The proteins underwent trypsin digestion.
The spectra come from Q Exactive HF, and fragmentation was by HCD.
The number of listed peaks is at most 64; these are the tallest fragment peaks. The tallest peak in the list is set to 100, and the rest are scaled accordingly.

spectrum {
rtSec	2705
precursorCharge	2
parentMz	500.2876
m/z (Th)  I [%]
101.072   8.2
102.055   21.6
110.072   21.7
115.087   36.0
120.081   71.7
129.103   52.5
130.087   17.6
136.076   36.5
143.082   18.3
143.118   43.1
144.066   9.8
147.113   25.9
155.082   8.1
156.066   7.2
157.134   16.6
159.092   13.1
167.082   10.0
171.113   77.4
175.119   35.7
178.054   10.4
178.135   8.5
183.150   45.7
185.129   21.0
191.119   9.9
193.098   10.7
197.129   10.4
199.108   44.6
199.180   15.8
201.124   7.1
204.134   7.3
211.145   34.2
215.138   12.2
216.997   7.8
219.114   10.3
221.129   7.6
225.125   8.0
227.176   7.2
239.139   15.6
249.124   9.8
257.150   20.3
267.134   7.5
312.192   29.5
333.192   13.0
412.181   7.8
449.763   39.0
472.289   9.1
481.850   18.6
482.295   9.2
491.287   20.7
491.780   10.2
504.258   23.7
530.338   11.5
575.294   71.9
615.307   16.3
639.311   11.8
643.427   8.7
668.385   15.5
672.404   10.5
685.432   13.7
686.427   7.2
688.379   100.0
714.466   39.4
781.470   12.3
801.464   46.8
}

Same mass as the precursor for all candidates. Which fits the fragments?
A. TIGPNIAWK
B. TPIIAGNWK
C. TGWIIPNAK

Result: B, TPIIAGNWK.

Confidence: 0.99
Ion assignments: 147.113: y1, 333.192: y2, 504.258: y4, 575.294: y5, 688.379: y6, 801.464: y7, 449.763: y8^2, 199.108: b2, 312.192: b3, 129.103: y1-H2O, 130.087: y1-NH3, 171.113: a2, 159.092: immonium W